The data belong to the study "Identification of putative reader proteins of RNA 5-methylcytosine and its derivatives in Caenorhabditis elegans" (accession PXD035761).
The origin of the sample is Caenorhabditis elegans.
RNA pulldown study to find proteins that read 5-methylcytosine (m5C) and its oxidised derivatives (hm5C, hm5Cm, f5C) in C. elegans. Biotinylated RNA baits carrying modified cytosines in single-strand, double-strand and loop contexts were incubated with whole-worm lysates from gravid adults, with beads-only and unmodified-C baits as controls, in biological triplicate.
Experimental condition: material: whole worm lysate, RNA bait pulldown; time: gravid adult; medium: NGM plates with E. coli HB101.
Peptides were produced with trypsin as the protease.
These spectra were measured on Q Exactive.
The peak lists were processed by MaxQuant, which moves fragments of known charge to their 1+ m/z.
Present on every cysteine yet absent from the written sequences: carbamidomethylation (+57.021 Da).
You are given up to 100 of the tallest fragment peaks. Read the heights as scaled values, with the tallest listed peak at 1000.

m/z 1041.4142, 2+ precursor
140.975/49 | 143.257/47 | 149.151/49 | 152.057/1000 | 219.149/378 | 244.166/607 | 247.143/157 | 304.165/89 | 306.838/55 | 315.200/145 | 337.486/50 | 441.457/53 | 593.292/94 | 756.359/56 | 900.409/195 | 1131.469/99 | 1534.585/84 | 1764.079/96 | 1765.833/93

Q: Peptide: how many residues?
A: 18 residues.

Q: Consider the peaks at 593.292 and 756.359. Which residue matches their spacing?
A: With a residue mass of 163.063, tyrosine (Y) matches the gap of 163.067.

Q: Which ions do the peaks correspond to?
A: y2 +PK at 244.166, y3 +A at 315.200, y5 +YD at 593.292, y6 +Y at 756.359, y8 +SG at 900.409, y10 +CA at 1131.469, y13 +CDQ at 1534.585, b2 +FV at 247.143, b3 +G at 304.165, a2 at 219.149

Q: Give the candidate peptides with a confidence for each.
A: FVGEDCDQCASGYYDAPK (0.99)

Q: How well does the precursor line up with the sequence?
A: Expected m/z 1041.4144; deviation -0.2 ppm.

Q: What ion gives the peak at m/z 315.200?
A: m/z 315.200 = y3; the last 3 residues (APK), charge 1+.

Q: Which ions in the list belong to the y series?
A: y2, y3, y5, y6, y8, y10 and y13.

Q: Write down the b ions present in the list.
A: b2 and b3.